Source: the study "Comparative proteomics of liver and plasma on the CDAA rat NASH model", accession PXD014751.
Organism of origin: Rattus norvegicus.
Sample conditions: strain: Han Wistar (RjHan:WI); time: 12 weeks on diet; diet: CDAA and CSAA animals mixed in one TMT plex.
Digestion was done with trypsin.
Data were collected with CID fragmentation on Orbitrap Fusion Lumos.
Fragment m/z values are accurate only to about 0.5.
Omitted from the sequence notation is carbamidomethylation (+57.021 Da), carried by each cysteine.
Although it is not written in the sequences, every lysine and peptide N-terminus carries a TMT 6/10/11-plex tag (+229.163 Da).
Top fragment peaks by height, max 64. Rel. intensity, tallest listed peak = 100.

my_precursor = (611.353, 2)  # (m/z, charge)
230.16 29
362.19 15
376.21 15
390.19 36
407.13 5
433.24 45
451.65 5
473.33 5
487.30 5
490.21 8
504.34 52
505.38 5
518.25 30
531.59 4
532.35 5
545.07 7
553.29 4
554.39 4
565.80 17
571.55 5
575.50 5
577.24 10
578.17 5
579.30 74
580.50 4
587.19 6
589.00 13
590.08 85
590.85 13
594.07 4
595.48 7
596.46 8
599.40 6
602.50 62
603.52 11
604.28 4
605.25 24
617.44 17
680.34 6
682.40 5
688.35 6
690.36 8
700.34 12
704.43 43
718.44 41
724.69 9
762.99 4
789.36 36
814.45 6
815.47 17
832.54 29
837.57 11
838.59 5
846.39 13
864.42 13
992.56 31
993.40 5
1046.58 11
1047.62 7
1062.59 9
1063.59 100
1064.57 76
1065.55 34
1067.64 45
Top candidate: CQSLAGK (99%)
Theoretical neutral mass: 1220.6953 Da | Bonds covered: 6 of 6 | Species: Rattus norvegicus | Measured neutral mass: 1220.691 Da | Peptide ends: one end was not made by the enzyme
Fragment matches: 362.19 = a1 | 376.21 = y1 | 390.19 = b1 | 433.24 = y2 | 487.30 = y3-NH3 | 490.21 = a2 | 504.34 = y3 | 505.38 = y3 13C | 518.25 = b2 | 577.24 = a3 | 587.19 = b3-H2O | 599.40 = y4-H2O | 602.50 = precursor-H2O^2 | 605.25 = b3 | 617.44 = y4 | 690.36 = a4 | 700.34 = b4-H2O | 704.43 = y5 | 718.44 = b4 | 789.36 = b5 | 814.45 = y6-H2O | 815.47 = y6-NH3 | 832.54 = y6 | 846.39 = b6